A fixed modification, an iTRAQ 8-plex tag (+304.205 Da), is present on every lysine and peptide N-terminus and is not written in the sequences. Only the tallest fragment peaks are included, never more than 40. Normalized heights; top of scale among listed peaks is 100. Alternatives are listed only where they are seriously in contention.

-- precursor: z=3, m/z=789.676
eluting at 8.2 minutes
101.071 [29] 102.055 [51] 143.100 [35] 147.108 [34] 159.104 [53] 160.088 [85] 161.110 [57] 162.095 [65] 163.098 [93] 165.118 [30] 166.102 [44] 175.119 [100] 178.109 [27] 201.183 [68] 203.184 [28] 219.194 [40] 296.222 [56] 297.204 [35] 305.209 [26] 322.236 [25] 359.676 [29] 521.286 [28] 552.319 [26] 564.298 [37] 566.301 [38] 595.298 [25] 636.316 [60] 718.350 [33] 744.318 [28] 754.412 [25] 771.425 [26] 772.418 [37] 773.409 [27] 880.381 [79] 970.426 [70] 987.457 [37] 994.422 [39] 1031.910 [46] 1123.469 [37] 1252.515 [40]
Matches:
- SEDEDNEEQPGDEERER [0.99]
Modified residues: only the fixed ones | Chemical formula: C85[13C]7H143N28[15N]O44 | Share of listed intensity explained: 39% | Cleavages seen: 9 of 16 | Observed mass: 2366.006 Da | Residues whose order the peaks leave open: S1-E2, E4-D5, P10-D12, E13-E16
Fragment annotation:
101.071 [29](imm(Q)) 102.055 [51](imm(E)) 143.100 [35](?) 147.108 [34](?) 159.104 [53](?) 160.088 [85](?) 161.110 [57](?) 162.095 [65](?) 163.098 [93](?) 165.118 [30](?) 166.102 [44](?) 175.119 [100](y1) 178.109 [27](?) 201.183 [68](?) 203.184 [28](?) 219.194 [40](?) 296.222 [56](?) 297.204 [35](?) 305.209 [26](intact tag) 322.236 [25](?) 359.676 [29](y5^2) 521.286 [28](b2) 552.319 [26](?) 564.298 [37](?) 566.301 [38](?) 595.298 [25](?) 636.316 [60](b3) 718.350 [33](y5) 744.318 [28](y12^2) 754.412 [25](?) 771.425 [26](?) 772.418 [37](?) 773.409 [27](?) 880.381 [79](b5) 970.426 [70](y8-NH3) 987.457 [37](y8) 994.422 [39](b6) 1031.910 [46](?) 1123.469 [37](b7) 1252.515 [40](b8)

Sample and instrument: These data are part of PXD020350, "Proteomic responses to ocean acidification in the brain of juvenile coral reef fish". Sample origin: Acanthochromis polyacanthus. Conditions of this sample: material: whole brain; time: juvenile, 5 weeks old; extract: protein, tryptic peptides, SCX fractionated; mixed channels: control and elevated CO2 (short-term, long-term, inter-generational) for sensitive and tolerant parental phenotypes. The peptides come from proteins digested with trypsin. The instrument was Q Exactive HF.